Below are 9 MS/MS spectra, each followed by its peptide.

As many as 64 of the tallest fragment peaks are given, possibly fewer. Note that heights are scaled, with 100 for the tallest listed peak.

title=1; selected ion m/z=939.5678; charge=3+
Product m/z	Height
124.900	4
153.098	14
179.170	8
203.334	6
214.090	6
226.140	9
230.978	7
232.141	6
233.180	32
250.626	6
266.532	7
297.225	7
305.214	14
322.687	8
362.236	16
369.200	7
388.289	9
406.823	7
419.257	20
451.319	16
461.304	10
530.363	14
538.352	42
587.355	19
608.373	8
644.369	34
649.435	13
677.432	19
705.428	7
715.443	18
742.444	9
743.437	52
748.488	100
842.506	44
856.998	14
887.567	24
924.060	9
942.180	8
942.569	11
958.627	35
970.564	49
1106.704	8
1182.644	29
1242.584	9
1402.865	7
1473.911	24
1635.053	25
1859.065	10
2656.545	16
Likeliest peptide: [TMTpro]-GGPQVVQPDPK[TMTpro]FPIPISK[TMTpro] [0.99]
Modified residues: a TMTpro tag on the N-terminus, a TMTpro tag on K11 and a TMTpro tag on K18; Source protein: Amine oxidase (Aoc1l3, Q6WIZ7); Protein's organism: Mus musculus; Order not fixed by the main ion series: P3-Q4, P8-D9, P10-F12, P13-I14, P15-I16
Peak assignments: 451.319 y1, 538.352 y2, 748.488 y4, 958.627 y6, 1635.053 y9, 924.060 y11++, 362.236 b1, 419.257 b2, 644.369 b4, 743.437 b5, 842.506 b6, 970.564 b7, 1182.644 b9, 1859.065 b12, 715.443 a5, 942.569 a7, 530.363 int. PK[TMTpro], 677.432 int. PK[TMTpro]F, 742.444 int. PDPK[TMTpro], 887.567 int. PK[TMTpro]FPI, 305.214 whole tag

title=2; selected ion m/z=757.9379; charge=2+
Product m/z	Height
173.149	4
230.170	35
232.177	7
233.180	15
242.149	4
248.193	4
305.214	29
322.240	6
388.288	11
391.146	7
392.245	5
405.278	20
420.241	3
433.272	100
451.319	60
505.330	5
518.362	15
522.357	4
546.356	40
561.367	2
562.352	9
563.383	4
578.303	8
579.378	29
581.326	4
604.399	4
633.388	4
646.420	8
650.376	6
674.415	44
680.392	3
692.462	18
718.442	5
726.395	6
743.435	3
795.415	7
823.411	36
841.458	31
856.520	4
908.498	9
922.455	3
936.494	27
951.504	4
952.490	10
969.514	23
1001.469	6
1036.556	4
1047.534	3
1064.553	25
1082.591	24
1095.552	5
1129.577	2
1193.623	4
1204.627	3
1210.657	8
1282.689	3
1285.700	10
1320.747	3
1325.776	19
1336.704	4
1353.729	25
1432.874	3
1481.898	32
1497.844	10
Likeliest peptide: [+304.2071]-QIQC[+45.9877]LQK[+304.2071] [0.90]
Source protein: cAMP-dependent protein kinase type I-alpha regulatory subunit (Prkar1a, Q9DBC7); Protein's organism: Mus musculus
Peak assignments: 451.319 y1, 579.378 y2, 692.462 y3, 841.458 y4, 969.514 y5, 1082.591 y6, 433.272 b1, 546.356 b2, 674.415 b3, 823.411 b4, 936.494 b5, 1064.553 b6, 561.367 y2-H2O, 562.352 y2-NH3, 952.490 y5-NH3, 1047.534 b6-NH3, 405.278 a1, 518.362 a2, 646.420 a3, 795.415 a4, 908.498 a5, 1036.556 a6, 242.149 int. IQ, 391.146 int. IQC[+45.9877], 305.214 whole tag

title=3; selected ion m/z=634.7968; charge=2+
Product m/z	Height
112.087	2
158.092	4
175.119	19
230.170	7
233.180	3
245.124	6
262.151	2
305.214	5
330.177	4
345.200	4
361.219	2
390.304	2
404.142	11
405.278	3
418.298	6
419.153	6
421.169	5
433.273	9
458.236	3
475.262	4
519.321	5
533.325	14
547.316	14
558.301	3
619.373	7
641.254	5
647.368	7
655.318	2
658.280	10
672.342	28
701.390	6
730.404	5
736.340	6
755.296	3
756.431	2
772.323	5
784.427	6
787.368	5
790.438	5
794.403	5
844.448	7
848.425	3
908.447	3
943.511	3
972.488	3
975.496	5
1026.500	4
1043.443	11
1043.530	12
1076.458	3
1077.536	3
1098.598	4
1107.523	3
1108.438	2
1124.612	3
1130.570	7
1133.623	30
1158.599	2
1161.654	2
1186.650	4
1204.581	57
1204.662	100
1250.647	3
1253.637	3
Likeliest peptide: [+304.2071]-QNPGM[+15.9949]PC[+45.9877]R [0.90]
Source protein: N-acyl-aromatic-L-amino acid amidohydrolase (carboxylate-forming) (Acy3, Q91XE4); Protein's organism: Mus musculus
Peak assignments: 175.119 y1, 421.169 y3, 433.273 b1, 547.316 b2, 701.390 b4, 848.425 b5, 158.092 y1-NH3, 404.142 y3-NH3, 658.280 y6-CH4SO, 772.323 y7-CH4SO, 784.427 b5-CH4SO, 1076.458 b7-H2O, 405.278 a1, 519.321 a2, 112.087 immonium R-NH3, 305.214 whole tag

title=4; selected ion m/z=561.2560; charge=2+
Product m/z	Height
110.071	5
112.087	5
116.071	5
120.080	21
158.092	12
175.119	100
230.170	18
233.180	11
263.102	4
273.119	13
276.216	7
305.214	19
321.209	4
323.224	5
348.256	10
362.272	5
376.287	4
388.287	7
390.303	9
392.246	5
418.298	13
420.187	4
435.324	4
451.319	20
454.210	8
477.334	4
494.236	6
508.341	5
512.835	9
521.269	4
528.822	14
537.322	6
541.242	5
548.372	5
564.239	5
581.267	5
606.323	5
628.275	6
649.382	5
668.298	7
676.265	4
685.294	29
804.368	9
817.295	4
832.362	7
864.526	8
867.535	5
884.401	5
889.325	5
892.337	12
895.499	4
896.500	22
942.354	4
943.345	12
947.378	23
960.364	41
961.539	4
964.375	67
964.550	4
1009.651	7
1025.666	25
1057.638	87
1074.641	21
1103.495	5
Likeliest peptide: [+304.2071]-C[+45.9877]SSGFDR [0.90]
Peak assignments: 175.119 y1, 494.236 y4, 581.267 y5, 668.298 y6, 454.210 b1, 541.242 b2, 628.275 b3, 685.294 b4, 832.362 b5, 158.092 y1-NH3, 273.119 y2-NH3, 420.187 y3-NH3, 564.239 y5-NH3, 804.368 a5, 112.087 immonium R-NH3, 120.080 immonium F, 305.214 whole tag

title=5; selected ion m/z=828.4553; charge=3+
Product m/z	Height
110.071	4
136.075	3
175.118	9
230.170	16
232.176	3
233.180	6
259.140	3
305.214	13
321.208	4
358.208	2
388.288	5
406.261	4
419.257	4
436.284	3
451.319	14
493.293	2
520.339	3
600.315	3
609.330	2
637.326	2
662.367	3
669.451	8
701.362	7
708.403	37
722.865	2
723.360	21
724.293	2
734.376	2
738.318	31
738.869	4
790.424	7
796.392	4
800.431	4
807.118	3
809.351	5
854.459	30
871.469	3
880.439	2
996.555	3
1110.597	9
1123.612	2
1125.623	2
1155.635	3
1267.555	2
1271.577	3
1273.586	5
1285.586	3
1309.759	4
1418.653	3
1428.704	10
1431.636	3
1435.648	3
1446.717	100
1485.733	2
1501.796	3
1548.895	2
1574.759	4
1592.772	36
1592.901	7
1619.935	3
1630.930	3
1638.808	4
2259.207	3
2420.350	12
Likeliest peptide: [+304.2071]-TSM[+15.9949]VDSK[+304.2071]PAAAVTC[+45.9877]K[+304.2071] [0.90]
Source protein: Biorientation of chromosomes in cell division protein 1-like 1 (Bod1l, E9Q6J5); Protein's organism: Mus musculus
Peak assignments: 451.319 y1, 600.315 y2, 701.362 y3, 800.431 y4, 871.469 y5, 1110.597 y8, 406.261 b1, 493.293 b2, 790.424 b5-CH4SO, 1309.759 b7-CH4SO, 807.118 prec-CH4SO+++, 305.214 whole tag

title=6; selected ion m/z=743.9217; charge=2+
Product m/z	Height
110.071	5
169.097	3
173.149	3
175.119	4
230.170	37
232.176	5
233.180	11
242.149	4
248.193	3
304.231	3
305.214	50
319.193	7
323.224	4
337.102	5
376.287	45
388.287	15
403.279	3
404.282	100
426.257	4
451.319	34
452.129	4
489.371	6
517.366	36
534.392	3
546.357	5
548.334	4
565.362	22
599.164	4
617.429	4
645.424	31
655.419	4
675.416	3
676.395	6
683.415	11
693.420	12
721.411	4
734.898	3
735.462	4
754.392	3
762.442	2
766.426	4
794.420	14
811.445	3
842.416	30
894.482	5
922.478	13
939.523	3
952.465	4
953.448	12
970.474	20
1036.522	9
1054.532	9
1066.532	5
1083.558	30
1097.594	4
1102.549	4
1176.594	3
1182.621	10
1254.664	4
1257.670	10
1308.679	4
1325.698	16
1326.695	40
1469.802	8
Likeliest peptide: [+304.2071]-VIQC[+45.9877]QNK[+304.2071] [0.90]
Source protein: Store-operated calcium entry-associated regulatory factor (Saraf, Q8R3Q0); Protein's organism: Mus musculus
Peak assignments: 451.319 y1, 565.362 y2, 693.420 y3, 842.416 y4, 970.474 y5, 1083.558 y6, 404.282 b1, 517.366 b2, 645.424 b3, 794.420 b4, 922.478 b5, 1036.522 b6, 548.334 y2-NH3, 676.395 y3-NH3, 953.448 y5-NH3, 1066.532 y6-NH3, 376.287 a1, 489.371 a2, 617.429 a3, 766.426 a4, 894.482 a5, 242.149 int. IQ, 305.214 whole tag

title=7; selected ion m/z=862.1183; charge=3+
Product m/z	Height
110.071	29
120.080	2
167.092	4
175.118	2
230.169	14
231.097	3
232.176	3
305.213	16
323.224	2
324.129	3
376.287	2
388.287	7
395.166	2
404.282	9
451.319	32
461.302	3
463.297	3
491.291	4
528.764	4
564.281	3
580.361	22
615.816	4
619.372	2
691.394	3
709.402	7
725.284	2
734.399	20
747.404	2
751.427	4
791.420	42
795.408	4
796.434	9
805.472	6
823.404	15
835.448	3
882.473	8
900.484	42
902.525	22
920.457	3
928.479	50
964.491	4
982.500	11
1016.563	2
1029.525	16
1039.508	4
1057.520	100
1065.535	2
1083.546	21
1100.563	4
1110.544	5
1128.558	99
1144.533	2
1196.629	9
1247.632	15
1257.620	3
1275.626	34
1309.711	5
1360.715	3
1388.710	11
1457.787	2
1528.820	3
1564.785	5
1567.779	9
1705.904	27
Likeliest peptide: [TMTpro]-VGGTDGHEAFLLTEGSEEK[TMTpro] [0.99]
Modified residues: a TMTpro tag on the N-terminus and a TMTpro tag on K19; Source protein: Mitofusin-2 (Mfn2, Q80U63); Protein's organism: Mus musculus; Order not fixed by the main ion series: G3-T4, E14-G15
Peak assignments: 451.319 y1, 580.361 y2, 709.402 y3, 796.434 y4, 982.500 y6, 1083.546 y7, 1196.629 y8, 1309.711 y9, 404.282 b1, 461.302 b2, 619.372 b4, 734.399 b5, 791.420 b6, 928.479 b7, 1057.520 b8, 1128.558 b9, 1275.626 b10, 1388.710 b11, 691.394 y3-H2O, 835.448 y5-H2O, 964.491 y6-H2O, 1065.535 y7-H2O, 1039.508 b8-H2O, 1110.544 b9-H2O, 1257.620 b10-H2O, 376.287 a1, 900.484 a7, 1029.525 a8, 1100.563 a9, 1247.632 a10, 1360.715 a11, 231.097 int. TE, 324.129 int. GHE, 395.166 int. GHEA, 110.071 immonium H, 120.080 immonium F, 305.213 whole tag

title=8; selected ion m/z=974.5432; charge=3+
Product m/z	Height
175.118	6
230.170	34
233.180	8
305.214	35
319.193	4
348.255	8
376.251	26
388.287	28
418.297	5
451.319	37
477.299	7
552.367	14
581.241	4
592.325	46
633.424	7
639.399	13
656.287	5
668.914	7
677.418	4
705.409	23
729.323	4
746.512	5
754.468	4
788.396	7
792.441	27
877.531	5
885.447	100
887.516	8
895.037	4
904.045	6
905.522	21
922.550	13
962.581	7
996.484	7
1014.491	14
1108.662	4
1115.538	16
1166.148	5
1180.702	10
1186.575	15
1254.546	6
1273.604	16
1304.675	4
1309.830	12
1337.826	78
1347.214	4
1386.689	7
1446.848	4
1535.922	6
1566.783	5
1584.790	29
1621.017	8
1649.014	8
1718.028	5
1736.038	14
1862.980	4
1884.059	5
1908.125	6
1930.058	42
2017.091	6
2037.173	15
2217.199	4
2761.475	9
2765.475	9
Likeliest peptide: [+304.2071]-ATDLSLK[+304.2071]PTLSATEPC[+45.9877]STK[+304.2071] [0.90]
Source protein: Remodeling and spacing factor 1 (Rsf1, E9PWW9); Protein's organism: Mus musculus
Peak assignments: 451.319 y1, 552.367 y2, 639.399 y3, 788.396 y4, 885.447 y5, 1014.491 y6, 1115.538 y7, 1186.575 y8, 1273.604 y9, 1386.689 y10, 1584.790 y12, 2017.091 y13, 2217.199 y15, 376.251 b1, 477.299 b2, 592.325 b3, 705.409 b4, 792.441 b5, 905.522 b6, 1337.826 b7, 1535.922 b9, 1649.014 b10, 1736.038 b11, 904.045 b12++, 1908.125 b13, 2037.173 b14, 996.484 y6-H2O, 1566.783 y12-H2O, 887.516 b6-H2O, 1718.028 b11-H2O, 895.037 b12-H2O++, 348.255 a1, 677.418 a4, 877.531 a6, 1309.830 a7, 1621.017 a10, 633.424 int. SLK[+304.2071], 746.512 int. LSLK[+304.2071], 305.214 whole tag

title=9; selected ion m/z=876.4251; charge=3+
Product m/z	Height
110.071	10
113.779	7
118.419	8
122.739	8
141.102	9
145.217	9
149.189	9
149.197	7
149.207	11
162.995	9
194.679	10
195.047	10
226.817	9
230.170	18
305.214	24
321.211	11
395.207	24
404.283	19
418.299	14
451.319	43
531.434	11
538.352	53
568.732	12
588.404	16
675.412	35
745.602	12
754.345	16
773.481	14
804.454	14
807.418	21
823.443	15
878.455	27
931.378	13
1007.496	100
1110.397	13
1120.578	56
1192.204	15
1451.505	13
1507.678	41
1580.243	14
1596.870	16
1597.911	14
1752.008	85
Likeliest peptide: [+304.2071]-SQEGTAEIPAEC[+45.9877]QEEHSK[+304.2071] [0.90]
Source protein: 182 kDa tankyrase-1-binding protein (Tnks1bp1, P58871); Protein's organism: Mus musculus
Peak assignments: 451.319 y1, 538.352 y2, 675.412 y3, 804.454 y4, 1507.678 y10, 754.345 y10++, 807.418 b5, 878.455 b6, 1007.496 b7, 1120.578 b8, 110.071 immonium H, 305.214 whole tag

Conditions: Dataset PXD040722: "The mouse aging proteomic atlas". In terms of species, the sample is from Mus musculus. Proteomic atlas of aging across eight mouse tissues (aorta, brain, heart, kidney, liver, lung, gastrocnemius muscle, abdominal skin) from male mice aged 6, 15, 24 and 30 months, with 4 biological replicates per age. Whole-tissue lysates and, for five tissues, a low-soluble protein-enriched fraction were analysed with TMT16plex labelling, so each multiplexed run combines all ages. Proteolysis was carried out with trypsin. Spectra from Orbitrap Fusion Lumos.